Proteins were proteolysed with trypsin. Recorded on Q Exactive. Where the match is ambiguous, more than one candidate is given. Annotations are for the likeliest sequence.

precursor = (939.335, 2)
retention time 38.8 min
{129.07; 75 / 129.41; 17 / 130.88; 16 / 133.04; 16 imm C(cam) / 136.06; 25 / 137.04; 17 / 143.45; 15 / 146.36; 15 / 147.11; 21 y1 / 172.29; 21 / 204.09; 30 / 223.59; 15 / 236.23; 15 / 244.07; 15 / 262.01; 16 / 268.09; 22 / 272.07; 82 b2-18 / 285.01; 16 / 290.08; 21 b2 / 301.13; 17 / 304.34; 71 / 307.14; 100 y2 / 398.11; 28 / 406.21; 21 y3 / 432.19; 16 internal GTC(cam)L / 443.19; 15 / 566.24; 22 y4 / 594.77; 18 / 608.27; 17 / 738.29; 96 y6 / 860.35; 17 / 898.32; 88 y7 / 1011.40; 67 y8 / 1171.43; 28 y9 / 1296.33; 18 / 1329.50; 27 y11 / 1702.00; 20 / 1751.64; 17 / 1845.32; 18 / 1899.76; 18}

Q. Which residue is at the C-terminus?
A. Lysine, symbol K.

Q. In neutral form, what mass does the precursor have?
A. The m/z less the proton mass (1.00728), all multiplied by 2, is 1876.655 Da.

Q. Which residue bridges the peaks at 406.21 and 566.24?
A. They sit 160.03 apart, and that matches cysteine (C) with carbamidomethylation (residue mass 160.03).

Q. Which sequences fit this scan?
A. {"EC(cam)SGDGTC(cam)LC(cam)GDC(cam)VC(cam)K": "confident"}

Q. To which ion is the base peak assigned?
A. m/z 307.14 is due to y2, that is, the last 2 residues (CK), charge 1+.

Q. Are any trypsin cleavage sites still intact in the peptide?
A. There are none.